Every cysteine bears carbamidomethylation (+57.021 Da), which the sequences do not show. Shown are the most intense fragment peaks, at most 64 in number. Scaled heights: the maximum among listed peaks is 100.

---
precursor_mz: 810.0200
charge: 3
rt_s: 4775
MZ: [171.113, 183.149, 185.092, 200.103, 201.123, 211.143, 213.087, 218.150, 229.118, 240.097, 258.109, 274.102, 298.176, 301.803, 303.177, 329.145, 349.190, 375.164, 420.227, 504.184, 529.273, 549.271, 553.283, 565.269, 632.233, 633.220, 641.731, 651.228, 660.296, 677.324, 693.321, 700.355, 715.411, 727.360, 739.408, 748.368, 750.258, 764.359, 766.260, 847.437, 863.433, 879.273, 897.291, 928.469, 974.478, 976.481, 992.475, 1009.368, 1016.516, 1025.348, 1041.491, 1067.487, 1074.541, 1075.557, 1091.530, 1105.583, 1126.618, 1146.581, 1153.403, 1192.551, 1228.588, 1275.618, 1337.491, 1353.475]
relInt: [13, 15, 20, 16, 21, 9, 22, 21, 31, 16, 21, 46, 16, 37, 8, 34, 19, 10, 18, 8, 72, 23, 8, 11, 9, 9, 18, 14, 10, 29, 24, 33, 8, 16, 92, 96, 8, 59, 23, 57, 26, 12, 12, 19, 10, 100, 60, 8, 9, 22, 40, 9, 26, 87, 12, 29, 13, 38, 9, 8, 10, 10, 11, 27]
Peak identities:
* 218.150 = y2
* 349.190 = y3
* 420.227 = y4
* 549.271 = y5
* 677.324 = y6
* 748.368 = y7
* 847.437 = y8
* 976.481 = y9
* 1075.557 = y10
* 1146.581 = y11
* 1275.618 = y12
* 274.102 = b3
* 651.228 = b6
* 766.260 = b7
* 897.291 = b8
* 1025.348 = b9
* 1153.403 = b10
* 1353.475 = b12
* 201.123 = y2-NH3
* 660.296 = y6-NH3
* 529.273 = y10-H2O(2+)
* 504.184 = b5-H2O
* 633.220 = b6-H2O
* 879.273 = b8-H2O
* 171.113 = internal AV
* 200.103 = internal AQ
* 229.118 = internal VE
* 240.097 = internal QE-H2O
* 258.109 = internal QE
* 329.145 = internal QEA
Best hit: SADM[+15.9949]TEDMQQEAVEVAQEAMAK
Estimated probability: 0.90
Mods: oxidation on M4
Chemical formula: C96H158N26O41S3
Monoisotopic mass: 2427.0240 Da
Precursor mass error: +5.8 ppm
Bonds covered: 16 of 21
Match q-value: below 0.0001
Protein's organism: Sordaria macrospora
Order taken from the database: S1-D3, M4-E6, A21-K22

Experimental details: The sample was prepared from Sordaria macrospora. Recorded for this sample: strain: R19027 (wild type); genotype: wild type; genome: PRJNA391581; material: mycelium; time: 7 days; medium: BMM liquid medium; method: trypsin digestion, pH 8. The proteins were cleaved with trypsin.